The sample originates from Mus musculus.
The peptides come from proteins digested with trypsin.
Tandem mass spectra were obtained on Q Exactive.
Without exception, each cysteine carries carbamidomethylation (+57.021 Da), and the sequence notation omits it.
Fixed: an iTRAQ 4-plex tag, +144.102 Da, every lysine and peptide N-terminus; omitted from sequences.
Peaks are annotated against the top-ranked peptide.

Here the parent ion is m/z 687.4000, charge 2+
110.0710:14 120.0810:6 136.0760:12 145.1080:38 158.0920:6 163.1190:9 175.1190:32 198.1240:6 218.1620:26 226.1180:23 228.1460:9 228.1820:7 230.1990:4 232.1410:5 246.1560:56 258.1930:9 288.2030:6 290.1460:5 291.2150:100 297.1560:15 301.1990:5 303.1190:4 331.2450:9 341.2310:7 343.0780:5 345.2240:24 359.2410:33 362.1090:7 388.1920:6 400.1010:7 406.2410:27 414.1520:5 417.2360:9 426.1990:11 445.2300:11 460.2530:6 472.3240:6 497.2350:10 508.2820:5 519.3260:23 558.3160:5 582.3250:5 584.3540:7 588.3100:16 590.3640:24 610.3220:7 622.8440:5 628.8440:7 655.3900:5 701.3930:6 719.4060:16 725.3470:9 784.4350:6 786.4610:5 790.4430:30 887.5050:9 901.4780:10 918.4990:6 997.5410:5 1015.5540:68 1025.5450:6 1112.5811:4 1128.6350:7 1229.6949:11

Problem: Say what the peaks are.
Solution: [(291.2150, "y1 +K"), (406.2410, "y2 +D"), (519.3260, "y3 +L"), (590.3640, "y4 +A"), (719.4060, "y5 +E"), (790.4430, "y6 +A"), (918.4990, "y7 +Q"), (1015.5540, "y8 +P"), (508.2820, "y8 2+"), (1128.6350, "y9 +L"), (246.1560, "b1 +T"), (359.2410, "b2 +L"), (584.3540, "b4 +PQ"), (655.3900, "b5 +A"), (784.4350, "b6 +E"), (701.3930, "y5-H2O"), (901.4780, "y7-NH3"), (997.5410, "y8-H2O"), (341.2310, "b2-H2O"), (218.1620, "a1"), (331.2450, "a2"), (198.1240, "int PQ-CO"), (226.1180, "int PQ"), (297.1560, "int PQA"), (426.1990, "int PQAE"), (497.2350, "int PQAEA"), (610.3220, "int PQAEAL"), (145.1080, "intact tag")]

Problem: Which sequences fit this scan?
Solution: TLPQAEALDK (firm)

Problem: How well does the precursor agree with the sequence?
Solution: The expected m/z is 687.3976, making the error +3.6 ppm.